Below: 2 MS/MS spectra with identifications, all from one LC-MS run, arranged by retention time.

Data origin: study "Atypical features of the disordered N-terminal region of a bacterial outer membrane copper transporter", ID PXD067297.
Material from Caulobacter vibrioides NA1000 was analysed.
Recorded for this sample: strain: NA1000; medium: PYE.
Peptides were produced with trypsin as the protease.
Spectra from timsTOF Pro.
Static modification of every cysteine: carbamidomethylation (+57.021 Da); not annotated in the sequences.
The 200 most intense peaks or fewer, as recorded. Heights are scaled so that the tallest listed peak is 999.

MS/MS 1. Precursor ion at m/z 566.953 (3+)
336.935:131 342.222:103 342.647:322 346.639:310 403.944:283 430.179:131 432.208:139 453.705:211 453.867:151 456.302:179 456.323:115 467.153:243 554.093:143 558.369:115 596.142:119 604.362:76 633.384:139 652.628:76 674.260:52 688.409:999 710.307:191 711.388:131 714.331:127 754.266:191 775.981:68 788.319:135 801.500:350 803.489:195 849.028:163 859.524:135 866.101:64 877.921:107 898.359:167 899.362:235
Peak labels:
b(4)	432.21
y(4)	456.32
y(6)	688.41
b(6)	710.31
y(7)	801.50
b(8)	898.36
Candidate sequences:
1. EKSSDYMGLMTPVLK [90%]
Chemical formula: C74H123N17O24S2
Monoisotopic mass: 1697.8368 Da
Matched intensity: 31%
From protein: 3-methylmercaptopropionyl-CoA dehydrogenase (CCNA_00078, A0A0H3C3Q3)

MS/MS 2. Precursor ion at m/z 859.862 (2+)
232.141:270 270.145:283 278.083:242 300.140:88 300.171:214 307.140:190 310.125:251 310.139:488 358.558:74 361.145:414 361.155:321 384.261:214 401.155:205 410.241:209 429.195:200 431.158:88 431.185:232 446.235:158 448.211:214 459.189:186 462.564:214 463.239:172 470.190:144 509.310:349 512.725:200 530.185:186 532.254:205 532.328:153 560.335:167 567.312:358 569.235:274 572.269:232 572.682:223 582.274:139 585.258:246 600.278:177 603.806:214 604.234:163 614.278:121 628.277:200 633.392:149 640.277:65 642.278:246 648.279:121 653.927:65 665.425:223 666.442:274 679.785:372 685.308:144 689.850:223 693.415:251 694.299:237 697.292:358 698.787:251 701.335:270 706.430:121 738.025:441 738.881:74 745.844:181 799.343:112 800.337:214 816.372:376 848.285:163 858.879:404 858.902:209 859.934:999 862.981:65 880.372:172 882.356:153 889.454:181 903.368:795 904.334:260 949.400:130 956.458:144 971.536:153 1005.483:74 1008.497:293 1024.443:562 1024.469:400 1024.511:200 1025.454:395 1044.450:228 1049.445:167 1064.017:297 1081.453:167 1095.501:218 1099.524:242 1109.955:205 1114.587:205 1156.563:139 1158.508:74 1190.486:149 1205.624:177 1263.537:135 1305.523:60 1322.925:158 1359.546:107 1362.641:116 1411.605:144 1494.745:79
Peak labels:
y(2)	310.14
b(3)	361.16
b(6)-H2O	582.27
b(6)	600.28
y(4)	604.23
b(7)-H2O	697.29
b(8)	816.37
y(7)	903.37
b(10)	1044.45
y(10)	1190.49
Candidate sequences:
1. SCLPAADTPMAFM(ox)YQ [95%]
Chemical formula: C74H111N17O24S3
Monoisotopic mass: 1717.7150 Da
Matched intensity: 14%
From protein: Proline iminopeptidase (CCNA_00357, A0A0H3C4C7)